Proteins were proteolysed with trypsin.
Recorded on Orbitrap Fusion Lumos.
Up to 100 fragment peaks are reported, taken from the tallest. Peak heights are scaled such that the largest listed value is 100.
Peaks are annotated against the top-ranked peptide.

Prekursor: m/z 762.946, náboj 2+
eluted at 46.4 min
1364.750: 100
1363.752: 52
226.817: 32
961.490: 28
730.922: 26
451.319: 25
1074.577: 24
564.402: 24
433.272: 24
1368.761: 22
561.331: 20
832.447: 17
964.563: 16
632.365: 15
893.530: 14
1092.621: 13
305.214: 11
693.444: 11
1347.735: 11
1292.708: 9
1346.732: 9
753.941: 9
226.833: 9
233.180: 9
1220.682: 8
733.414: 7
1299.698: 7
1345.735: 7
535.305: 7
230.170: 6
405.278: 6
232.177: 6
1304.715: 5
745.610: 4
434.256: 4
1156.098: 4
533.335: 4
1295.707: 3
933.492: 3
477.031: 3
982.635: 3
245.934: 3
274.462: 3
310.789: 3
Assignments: 961.490 -> b6; 451.319 -> y1; 1074.577 -> b7; 564.402 -> y2; 433.272 -> b1; 561.331 -> b2; 832.447 -> b5; 964.563 -> y6; 632.365 -> b3; 893.530 -> y5; 1092.621 -> y7; 305.214 -> intact tag; 693.444 -> y3; 753.941 -> precursor-H2O++; 405.278 -> a1; 533.335 -> a2; 933.492 -> a6
Proposed sequence: [TMTpro]-QQAEAELK[TMTpro]
Match confidence: very high, 99%
Could also be: none close
Elemental formula: C54[13C]14H115N13[15N]4O21
Matched intensity: 42%
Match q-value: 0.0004
Order not fixed by the main ion series: E4-A5